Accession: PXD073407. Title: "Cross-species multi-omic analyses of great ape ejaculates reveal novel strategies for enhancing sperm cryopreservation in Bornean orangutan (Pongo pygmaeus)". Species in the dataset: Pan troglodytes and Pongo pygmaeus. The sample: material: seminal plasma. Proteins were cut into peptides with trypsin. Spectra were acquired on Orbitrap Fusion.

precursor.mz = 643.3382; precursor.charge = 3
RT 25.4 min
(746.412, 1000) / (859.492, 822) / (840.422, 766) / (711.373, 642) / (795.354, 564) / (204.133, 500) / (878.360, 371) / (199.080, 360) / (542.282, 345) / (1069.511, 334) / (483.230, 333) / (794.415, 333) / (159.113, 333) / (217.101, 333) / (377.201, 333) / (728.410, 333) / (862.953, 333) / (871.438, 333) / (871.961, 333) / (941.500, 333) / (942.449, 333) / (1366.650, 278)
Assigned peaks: 159.113 -> a2+; 204.133 -> y2+; 711.373 -> y6+; 746.412 -> b8+; 794.415 -> b15++; 840.422 -> y7+; 859.492 -> b9+; 862.953 -> b16++; 1069.511 -> y9+
Interpretation: SVSKGSISIQTEEQIHGK
Assignment confidence: 90%
Mods: none | Molecular formula: C81H138N24O30 | Share of listed intensity explained: 52% | Backbone bonds with an ion: 6 of 17 | Protein match: Semenogelin-2 (SEMG2, P0C7A5) | Protein positions: 367-384 | Observed mass: 1926.993 Da | Order not shown by the fragments: S1-S8, Q10-T11, E13-I15, G17-K18